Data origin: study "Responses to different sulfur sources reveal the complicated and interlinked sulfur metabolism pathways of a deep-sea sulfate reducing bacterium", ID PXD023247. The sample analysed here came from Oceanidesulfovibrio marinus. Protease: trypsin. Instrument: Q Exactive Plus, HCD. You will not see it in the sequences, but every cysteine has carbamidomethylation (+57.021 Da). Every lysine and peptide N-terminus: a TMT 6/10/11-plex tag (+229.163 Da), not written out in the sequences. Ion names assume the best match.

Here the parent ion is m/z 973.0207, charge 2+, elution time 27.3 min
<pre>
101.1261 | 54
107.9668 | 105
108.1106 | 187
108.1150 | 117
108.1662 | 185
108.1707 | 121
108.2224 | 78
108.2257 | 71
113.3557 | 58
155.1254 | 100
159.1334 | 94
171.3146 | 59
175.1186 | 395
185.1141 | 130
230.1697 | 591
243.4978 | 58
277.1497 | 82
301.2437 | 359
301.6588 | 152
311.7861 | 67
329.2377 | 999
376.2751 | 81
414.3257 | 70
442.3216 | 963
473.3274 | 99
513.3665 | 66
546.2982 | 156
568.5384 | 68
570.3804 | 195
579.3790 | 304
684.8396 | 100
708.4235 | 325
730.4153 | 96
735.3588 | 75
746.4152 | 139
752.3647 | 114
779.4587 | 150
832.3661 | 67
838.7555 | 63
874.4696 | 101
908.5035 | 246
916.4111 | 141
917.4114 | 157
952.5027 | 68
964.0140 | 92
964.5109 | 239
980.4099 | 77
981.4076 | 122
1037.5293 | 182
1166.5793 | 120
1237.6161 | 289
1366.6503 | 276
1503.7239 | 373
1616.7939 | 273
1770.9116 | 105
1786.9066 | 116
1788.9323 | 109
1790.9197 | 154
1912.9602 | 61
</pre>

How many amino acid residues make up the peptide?
16 residues in total.

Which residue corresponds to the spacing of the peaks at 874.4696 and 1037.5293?
Difference 163.0597, in line with tyrosine (Y) (residue mass 163.0633).

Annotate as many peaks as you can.
175.1186: y1+ +R
546.2982: y6+
746.4152: y8+ +SI
874.4696: y9+ +Q
1037.5293: y10+ +Y
1166.5793: y11+ +E
1237.6161: y12+ +A
1366.6503: y13+ +E
1503.7239: y14+ +H
752.3647: y14++
1616.7939: y15+ +L
329.2377: b1+ +V
442.3216: b2+ +L
579.3790: b3+ +H
708.4235: b4+ +E
779.4587: b5+ +A
908.5035: b6+ +E
1770.9116: b15+
301.2437: a1+
414.3257: a2+
964.0140: precursor-H2O++
964.5109: precursor-NH3++
230.1697: tag ion

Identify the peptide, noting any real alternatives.
VLHEAEYQSIGGGSIR [99%]

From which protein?
L-serine dehydratase (E8L03_00365, A0ABX6NAT9), residues 143 to 158 (shared; other genes: 1).